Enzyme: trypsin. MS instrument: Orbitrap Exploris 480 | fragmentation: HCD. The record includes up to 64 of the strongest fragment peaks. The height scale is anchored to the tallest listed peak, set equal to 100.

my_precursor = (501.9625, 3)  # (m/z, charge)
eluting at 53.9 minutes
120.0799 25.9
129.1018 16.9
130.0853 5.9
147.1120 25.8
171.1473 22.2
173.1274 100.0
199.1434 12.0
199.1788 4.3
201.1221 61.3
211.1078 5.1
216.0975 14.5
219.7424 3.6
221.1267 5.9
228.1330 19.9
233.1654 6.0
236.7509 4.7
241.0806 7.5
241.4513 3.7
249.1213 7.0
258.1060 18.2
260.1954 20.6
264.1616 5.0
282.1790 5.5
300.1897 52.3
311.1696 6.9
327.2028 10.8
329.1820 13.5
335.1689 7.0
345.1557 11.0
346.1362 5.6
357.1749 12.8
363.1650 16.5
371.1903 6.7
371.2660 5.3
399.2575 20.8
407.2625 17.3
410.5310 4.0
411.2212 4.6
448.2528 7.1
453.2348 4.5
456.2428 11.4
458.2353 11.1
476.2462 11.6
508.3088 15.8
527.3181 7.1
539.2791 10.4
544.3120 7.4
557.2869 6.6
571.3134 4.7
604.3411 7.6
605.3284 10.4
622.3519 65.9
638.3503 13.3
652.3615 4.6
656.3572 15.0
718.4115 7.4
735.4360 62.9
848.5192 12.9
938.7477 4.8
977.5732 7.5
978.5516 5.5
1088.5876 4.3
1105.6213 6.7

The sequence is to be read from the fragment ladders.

Charge 3+ and m/z 501.9625 put the neutral mass of the precursor at 1502.866 Da.

Start at 19.018 (water plus a proton) and follow the y series from the C-terminus:
y1 147.1120: +128.0942 = K
y2 260.1954: +113.0834 = L/I
y3 407.2625: +147.0671 = F
y4 508.3088: +101.0463 = T
y5 622.3519: +114.0431 = N
y6 735.4360: +113.0841 = L/I
y7 848.5192: +113.0832 = L/I
y9 1105.6213: +257.1021 = a mass that would fit A + W, or E + Q
Interval from the last y ion to the full peptide (MH+): 398.25 = an unread stretch

b series read N-terminus first; origin at a proton (1.007):
b2 201.1221: +200.1148 = a mass that would fit L/I + S, or T + V
b3 300.1897: +99.0676 = V
b4 399.2575: +99.0678 = V
b5 527.3181: +128.0606 = Q
b6 656.3572: +129.0391 = E

Partial sequence: <gap 200.1148>VVQELLNTFLK. Leu and Ile weigh the same, so both are written L.

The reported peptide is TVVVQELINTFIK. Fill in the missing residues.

200.1148 Da is TV, whose residues add up to 200.116.
The whole peptide comes to 1502.871 Da, against 1502.866 measured.

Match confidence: very high, 99%
Peak labels: a2 at 173.13; y5 at 622.35; y6 at 735.44; b2 at 201.12; b3 at 300.19; Imm-F at 120.08; y1 at 147.11; int. VV-CO at 171.15; b4 at 399.26; y2 at 260.20; int. VQ at 228.13; int. QE at 258.11; y3 at 407.26; y1-H2O at 129.10; int. NTF at 363.17; y4 at 508.31; b6 at 656.36; int. NT at 216.10; int. INT at 329.18; b6-H2O at 638.35; y7 at 848.52; int. VQE at 357.17; int. VV at 199.14; int. INTF at 476.25; int. VVQE at 456.24; int. NTF-H2O at 345.16; int. VVQ at 327.20; y5-NH3 at 605.33; y5-H2O at 604.34; y9-H2O^2 at 544.31; y6-NH3 at 718.41; b5 at 527.32; int. TF at 249.12; int. INT-H2O at 311.17; y9 at 1105.62; int. QEL at 371.19; int. TF-CO at 221.13; y1-NH3 at 130.09; b3-H2O at 282.18; b9-H2O at 978.55; a4 at 371.27; y9-NH3 at 1088.59